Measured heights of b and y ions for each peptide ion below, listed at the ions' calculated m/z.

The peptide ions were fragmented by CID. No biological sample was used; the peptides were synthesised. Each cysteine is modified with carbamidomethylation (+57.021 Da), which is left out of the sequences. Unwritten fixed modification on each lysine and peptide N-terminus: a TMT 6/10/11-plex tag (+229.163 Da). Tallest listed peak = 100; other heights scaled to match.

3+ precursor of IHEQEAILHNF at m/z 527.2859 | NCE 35
166.086  26% y1
240.660  4% b2²⁺
280.129  16% y2
305.182  10% b3²⁺
322.182  4% y5²⁺
343.254  12% b1
357.700  8% y6²⁺
369.211  36% b4²⁺
417.188  18% y3
422.222  18% y7²⁺
433.732  84% b5²⁺
469.251  88% b6²⁺
480.313  36% b2
486.251  14% y8²⁺
530.272  4% y4
550.772  8% y9²⁺
582.335  18% b8²⁺
609.356  18% b3
619.302  6% y10²⁺
643.356  28% y5
650.864  46% b9²⁺
707.886  100% b10²⁺
714.393  34% y6
737.414  2% b4
843.436  14% y7
866.457  4% b5
1163.662  4% b8

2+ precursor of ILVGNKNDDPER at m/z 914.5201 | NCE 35
343.254  5% b1
401.214  76% y3
456.338  8% b2
516.241  18% y4
555.407  8% b3
599.390  1% b7²⁺
612.428  2% b4
631.268  2% y5
637.320  2% y9²⁺
656.903  5% b8²⁺
714.417  19% b9²⁺
726.471  3% b5
743.397  3% y11²⁺
745.311  2% y6
827.464  5% b11²⁺
1083.729  3% b6
1102.569  2% y7
1197.772  3% b7
1216.612  2% y8
1273.633  10% y9
1312.799  47% b8
1372.702  6% y10
1427.826  100% b9
1485.786  6% y11
1653.921  6% b11

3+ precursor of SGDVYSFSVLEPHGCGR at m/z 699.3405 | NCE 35
293.629  4% y5²⁺
342.156  14% y6²⁺
392.171  2% y3
406.677  2% y7²⁺
449.193  14% y4
463.219  5% y8²⁺
489.251  6% b3
512.753  5% y9²⁺
556.269  3% y10²⁺
586.251  8% y5
588.319  15% b4
629.803  5% y11²⁺
673.320  6% y12²⁺
683.304  100% y6
751.382  23% b5
804.385  3% y14²⁺
812.347  32% y7
824.414  6% b13²⁺
838.414  14% b6
852.925  3% b14²⁺
925.431  34% y8
932.940  5% b15²⁺
961.451  3% b16²⁺
985.483  6% b7
1024.499  5% y9
1072.515  8% b8
1111.531  4% y10
1171.583  8% b9
1258.600  1% y11
1284.667  3% b10
1413.710  8% b11

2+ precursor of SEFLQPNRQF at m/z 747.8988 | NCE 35
317.202  9% b1
446.245  29% b2
450.246  3% y3
451.746  2% y7²⁺
564.289  2% y4
589.801  2% y9²⁺
593.313  35% b3
601.330  69% b8²⁺
661.342  54% y5
665.359  55% b9²⁺
706.397  38% b4
789.400  12% y6
834.456  100% b5
902.484  15% y7
1045.552  6% b7
1049.553  26% y8
1178.595  10% y9
1201.653  2% b8

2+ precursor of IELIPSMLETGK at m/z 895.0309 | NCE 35
343.254  5% b1
376.276  2% y1
433.297  3% y2
472.297  23% b2
534.345  7% y3
585.381  44% b3
663.387  4% y4
698.465  50% b4
776.472  5% y5
795.518  1% b5
907.512  2% y6
994.544  3% y7
1013.590  2% b7
1091.597  100% y8
1126.674  2% b8
1204.681  11% y9
1255.717  4% b9
1317.765  8% y10
1356.765  1% b10
1446.807  8% y11

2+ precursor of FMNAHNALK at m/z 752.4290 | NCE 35
376.276  64% y1
377.239  46% b1
406.253  4% y5²⁺
415.713  1% b5²⁺
472.734  8% b6²⁺
489.360  42% y2
498.793  1% y7²⁺
508.279  43% b2
560.397  41% y3
564.313  15% y8²⁺
622.322  43% b3
674.440  100% y4
693.359  47% b4
811.499  53% y5
830.418  37% b5
882.536  31% y6
944.461  34% b6
996.579  42% y7
1015.498  35% b7
1127.619  41% y8
1128.582  70% b8

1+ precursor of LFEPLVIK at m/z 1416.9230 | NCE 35
489.360  24% y2
490.323  26% b2
588.428  18% y3
619.365  66% b3
701.512  2% y4
716.418  15% b4
798.565  95% y5
829.502  49% b5
927.608  12% y6
928.570  100% b6
1041.655  44% b7
1074.676  14% y7

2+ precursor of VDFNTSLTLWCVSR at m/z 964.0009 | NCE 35
329.239  18% b1
361.219  3% y3
444.266  96% b2
461.234  1% y7²⁺
521.250  13% y4
561.292  2% y9²⁺
591.334  17% b3
705.377  31% b4
707.329  31% y5
742.372  1% y12²⁺
799.885  3% y13²⁺
806.425  22% b5
820.413  24% y6
893.457  22% b6
921.461  43% y7
1006.541  23% b7
1034.545  20% y8
1107.588  25% b8
1121.577  40% y9
1220.672  30% b9
1222.625  34% y10
1336.668  31% y11
1406.752  17% b10
1483.736  100% y12
1566.782  6% b11
1598.763  53% y13
1665.851  3% b12
1752.883  11% b13

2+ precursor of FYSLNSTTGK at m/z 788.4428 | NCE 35
376.276  36% y1
377.239  73% b1
433.297  45% y2
534.345  50% y3
540.302  63% b2
600.327  6% y9²⁺
627.334  80% b3
635.393  44% y4
722.425  97% y5
740.418  69% b4
836.468  100% y6
854.461  53% b5
941.493  35% b6
949.552  45% y7
1036.584  85% y8
1042.541  16% b7
1143.588  17% b8
1199.647  86% y9
1200.610  79% b9

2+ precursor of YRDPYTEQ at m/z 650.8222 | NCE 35
276.119  1% y2
377.167  6% y3
381.211  2% b4²⁺
393.234  4% b1
454.709  3% y7²⁺
462.742  8% b5²⁺
513.266  15% b6²⁺
540.230  4% y4
549.335  12% b2
577.788  90% b7²⁺
664.362  100% b3
908.411  8% y7
924.478  8% b5
1025.525  4% b6
1154.568  9% b7